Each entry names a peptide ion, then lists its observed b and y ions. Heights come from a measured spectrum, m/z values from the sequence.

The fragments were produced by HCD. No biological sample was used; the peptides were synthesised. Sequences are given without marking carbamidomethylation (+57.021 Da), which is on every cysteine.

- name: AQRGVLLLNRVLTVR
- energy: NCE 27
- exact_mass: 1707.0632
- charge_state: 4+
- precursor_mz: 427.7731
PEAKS
- [175.119,4] y1
- [256.651,2] b5 2+
- [313.193,3] b6 2+
- [361.905,1] y9 3+
- [375.235,3] y3
- [429.269,28] y7 2+
- [485.811,100] y8 2+
- [488.319,2] y4
- [503.663,6] y13 3+
- [512.294,28] b5
- [542.353,90] y9 2+
- [546.349,15] y14 3+
- [587.388,2] y5
- [598.896,32] y10 2+
- [625.378,23] b6
- [738.462,5] b7
//

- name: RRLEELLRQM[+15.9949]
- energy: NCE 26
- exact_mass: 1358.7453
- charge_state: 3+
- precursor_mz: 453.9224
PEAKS
- [157.108,19] b2 2+
- [166.053,50] y1
- [213.650,6] b3 2+
- [278.172,81] b4 2+
- [294.112,19] y2
- [338.694,6] y5 2+
- [342.693,100] b5 2+
- [399.235,69] b6 2+
- [450.213,38] y3
- [455.777,50] b7 2+
- [533.828,44] b8 2+
- [563.297,62] y4
- [597.857,6] b9 2+
- [676.381,38] y5
- [805.424,25] y6
//

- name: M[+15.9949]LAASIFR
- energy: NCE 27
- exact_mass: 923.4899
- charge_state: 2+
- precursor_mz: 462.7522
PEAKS
- [175.119,3] y1
- [261.127,29] b2
- [322.187,6] y2
- [332.164,20] b3
- [403.201,2] b4
- [435.271,7] y3
- [522.303,20] y4
- [593.341,49] y5
- [664.378,100] y6
- [777.462,12] y7
//